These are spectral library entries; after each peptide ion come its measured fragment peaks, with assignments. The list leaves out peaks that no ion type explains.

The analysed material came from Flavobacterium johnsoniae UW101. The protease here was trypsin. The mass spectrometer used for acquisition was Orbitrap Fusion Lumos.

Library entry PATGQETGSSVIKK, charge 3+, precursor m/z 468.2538
129.1012   88 [y1-H2O]
130.0851   13 [y1-NH3]
141.1011   32 [a2]
147.1117   23 [y1]
159.0756   14 [int(TG)]
169.0962   18 [b2]
173.0907   8 [int(AT)]
186.0861   8 [int(GQ)]
242.1851   15 [int(IK)]
257.1955   10 [y2-H2O]
270.1432   22 [b3]
275.2062   55 [y2]
287.1332   14 [int(TGQ)]
327.1639   21 [b4]
331.1587   13 [int(GSSV)]
331.2141   14 [y6++]
350.7193   8 [y7-H2O++]
359.7245   8 [y7++]
388.2903   33 [y3]
401.2417   8 [y8-H2O++]
401.7307   18 [y8-NH3++]
410.2483   14 [y8++]
427.2288   8 [a5]
437.2124   8 [b5-H2O]
438.1914   7 [b5-NH3]
455.2224   34 [b5]
462.2456   26 [p-H2O+++]
465.7643   8 [y9-H2O++]
487.3574   18 [y4]
556.2673   8 [a6]
566.2546   13 [b6-H2O]
574.3899   29 [y5]
584.2629   36 [b6]
661.4201   40 [y6]
700.4320   8 [y7-H2O]
718.4420   100 [y7]
801.4822   12 [y8-H2O]
819.4894   48 [y8]
930.5211   10 [y9-H2O]
948.5289   12 [y9]
997.4495   8 [b11-H2O]
How sure: 99%

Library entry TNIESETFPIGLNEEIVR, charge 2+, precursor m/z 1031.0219
175.1179   6 [y1]
188.1021   1 [a2]
198.0860   1 [b2-H2O]
199.0702   2 [b2-NH3]
200.1382   2 [int(NI-CO)]
215.1381   1 [int(IE-CO)]
216.0967   29 [b2]
217.0807   2 [int(ES)]
228.1334   2 [int(NI)]
243.1328   3 [int(IE)]
244.0913   1 [int(NE)]
268.1639   2 [int(PIG)]
274.1861   2 [y2]
300.1177   4 [int(SET-H2O)]
311.1702   1 [b3-H2O]
312.1542   2 [b3-NH3]
318.1283   2 [int(SET)]
329.1806   8 [b3]
330.1639   1 [int(IES)]
357.1754   2 [int(NIE)]
373.1346   2 [int(NEE)]
387.2696   5 [y3]
441.1958   2 [b4-NH3]
458.2227   3 [b4]
516.3114   6 [y4]
527.2429   2 [b5-H2O]
624.3322   1 [int(PIGLNE)]
645.3542   2 [y5]
742.3696   2 [y6-NH3]
757.3342   2 [b7-H2O]
759.3937   7 [y6]
872.4774   3 [y7]
904.4000   1 [b8-H2O]
929.4987   19 [y8]
1042.5828   5 [y9]
1121.6239   3 [y10-H2O]
1122.6125   5 [y10-NH3]
1139.6338   100 [y10]
1269.6854   2 [y11-NH3]
1286.6997   21 [y11]
1387.7469   18 [y12]
1498.7776   2 [y13-H2O]
1516.7898   6 [y13]
1585.8152   1 [y14-H2O]
1603.8196   12 [y14]
1714.8486   2 [y15-H2O]
1715.8518   2 [y15-NH3]
1732.8595   5 [y15]
How sure: 99%

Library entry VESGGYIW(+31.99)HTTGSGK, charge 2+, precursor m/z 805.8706
136.0747   35 [Imm-Y]
147.1118   12 [y1]
186.1221   9 [y2-H2O]
201.1222   100 [a2]
202.0813   11 [int(SGG)]
204.1331   27 [y2]
229.1171   67 [b2]
291.1660   21 [y3]
348.1862   34 [y4]
365.1442   17 [int(SGGY)]
449.2338   33 [y5]
453.2084   11 [y8++]
550.2810   52 [y6]
619.7928   15 [y11++]
648.3011   13 [y12++]
669.3285   10 [y7-H2O]
682.8109   18 [y13-H2O++]
687.3383   47 [y7]
691.8177   44 [y13++]
747.3336   17 [y14-H2O++]
887.3953   20 [y8-H2O]
888.3810   31 [y8-NH3]
905.4068   48 [y8]
1018.4901   38 [y9]
1238.5698   16 [y11]
1295.5924   20 [y12]
1364.6167   19 [y13-H2O]
1382.6257   55 [y13]
How sure: 90%

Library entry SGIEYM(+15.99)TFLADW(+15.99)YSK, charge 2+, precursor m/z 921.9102
147.1120   15 [y1]
171.1116   24 [int(GI)]
215.1380   24 [int(IE-CO)]
234.1440   45 [y2]
243.1320   20 [int(IE)]
249.0890   23 [int(M(+15.99)T)]
249.1218   12 [int(TF)]
258.1438   56 [b3]
261.1582   14 [int(FL)]
300.1517   13 [int(GIE)]
311.1043   15 [int(YM(+15.99))]
318.1075   32 [int(DW(+15.99))]
366.1436   19 [int(W(+15.99)Y)]
369.1742   20 [b4-H2O]
387.1862   23 [b4]
389.1456   21 [int(ADW(+15.99))]
396.1575   18 [int(M(+15.99)TF)]
397.2062   45 [y3]
581.2700   100 [y4-H2O]
599.2794   29 [y4]
714.3072   47 [y5]
785.3422   66 [y6]
898.4242   50 [y7]
1045.4943   58 [y8]
1128.5228   22 [y9-H2O]
1146.5419   45 [y9]
1229.5756   37 [y10-CH4SO]
1392.6323   20 [y11-CH4SO]
How sure: 90%